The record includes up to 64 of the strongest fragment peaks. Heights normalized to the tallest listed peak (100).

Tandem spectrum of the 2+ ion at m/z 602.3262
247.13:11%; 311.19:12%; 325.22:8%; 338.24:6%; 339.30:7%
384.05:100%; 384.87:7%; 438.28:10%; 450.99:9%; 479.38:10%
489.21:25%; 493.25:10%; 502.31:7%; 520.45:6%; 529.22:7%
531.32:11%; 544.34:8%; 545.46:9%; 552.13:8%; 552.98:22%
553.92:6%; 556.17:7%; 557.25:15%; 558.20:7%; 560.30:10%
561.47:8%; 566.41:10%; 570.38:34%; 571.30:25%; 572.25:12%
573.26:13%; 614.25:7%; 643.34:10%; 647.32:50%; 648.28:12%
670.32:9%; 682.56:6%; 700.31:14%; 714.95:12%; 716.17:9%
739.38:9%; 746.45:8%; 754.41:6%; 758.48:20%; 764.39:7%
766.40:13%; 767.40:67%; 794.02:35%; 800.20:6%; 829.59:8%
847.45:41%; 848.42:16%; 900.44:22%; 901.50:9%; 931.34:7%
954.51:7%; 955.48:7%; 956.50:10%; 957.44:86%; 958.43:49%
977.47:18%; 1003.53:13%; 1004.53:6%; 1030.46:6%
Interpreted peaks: [(560.30, "y(4)"), (647.32, "y(5) +S"), (746.45, "y(6) +V"), (900.44, "y(8) +PG"), (450.99, "y(8)^2"), (957.44, "y(9) +G"), (479.38, "y(9)^2"), (552.98, "y(10)^2 +M[Oxidation]"), (247.13, "b(2) +VM[Oxidation]"), (557.25, "b(6)"), (529.22, "a(6)"), (558.20, "b(6)+i"), (648.28, "y(5)+i"), (901.50, "y(8)+i"), (958.43, "y(9)+i")]
Candidate: VM[Oxidation]GPGVSYLVR[Label:13C(6)15N(4)]
Assignment confidence: very high
Alternatives: none close
Modified residues: oxidation on M2 and a heavy SILAC label on R11
Molecular formula: C47[13C]6H88N10[15N]4O15S
Precursor error: +1.8 ppm
Explained intensity: 31%
Cleavages seen: 6 of 10
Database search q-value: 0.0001
Source protein: SHC-transforming protein 1 (SHC1, P29353)
Species: Homo sapiens
Observed mass: 1202.638 Da
Residues the ladder does not order: P4-G5, Y8-R11

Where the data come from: Sample from Homo sapiens. Experimental condition: strain: RPE-1; material: cell lysate; extract: GFP nanotrap immunoprecipitation; silac channels: GFP (light), GFP-SNX3 (medium), GFP-SNX12 (heavy). Digestion was done with trypsin. How were the spectra acquired? On LTQ Orbitrap Velos, using CID. Fragment m/z values are accurate only to about 0.5.